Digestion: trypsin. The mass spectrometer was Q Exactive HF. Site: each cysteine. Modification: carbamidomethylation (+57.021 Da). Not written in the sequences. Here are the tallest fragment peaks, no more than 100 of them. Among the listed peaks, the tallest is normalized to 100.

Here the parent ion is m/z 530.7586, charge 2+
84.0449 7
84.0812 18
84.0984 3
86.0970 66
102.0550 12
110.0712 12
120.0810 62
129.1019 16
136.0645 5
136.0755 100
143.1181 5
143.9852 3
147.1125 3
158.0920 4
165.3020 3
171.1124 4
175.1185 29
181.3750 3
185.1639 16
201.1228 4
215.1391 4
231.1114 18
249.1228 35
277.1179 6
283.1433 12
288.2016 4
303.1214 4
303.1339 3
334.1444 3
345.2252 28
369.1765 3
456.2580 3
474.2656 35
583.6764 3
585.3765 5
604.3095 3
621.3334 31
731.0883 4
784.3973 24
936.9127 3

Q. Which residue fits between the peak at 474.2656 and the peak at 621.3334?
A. The interval measures 147.0678 and matches phenylalanine (F), residue mass 147.0684.

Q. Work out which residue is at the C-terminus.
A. Arginine [R].

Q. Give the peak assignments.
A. Imm-E-H2O 84.04 | Imm-L/I 86.10 | a1 102.06 | Imm-F 120.08 | Imm-Y 136.08 | internal-GI-CO 143.12 | y1-NH3 158.09 | internal-GI 171.11 | y1 175.12 | a2 249.12 | b2 277.12 | y2 288.20 | y3 345.23 | y4-H2O 456.26 | y4 474.27 | y5-NH3 604.31 | y5 621.33 | y6 784.40

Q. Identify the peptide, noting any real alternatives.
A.
1. EFYFEGIR [high]

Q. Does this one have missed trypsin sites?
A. No, none.

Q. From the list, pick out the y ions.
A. y1, y2, y3, y4, y5 and y6.

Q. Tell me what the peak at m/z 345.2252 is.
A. That peak, m/z 345.2252, is y3: the last 3 residues (GIR), charge 1+.

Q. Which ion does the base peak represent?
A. m/z: 136.0755 | Ion: Imm-Y | Description: the immonium ion of tyrosine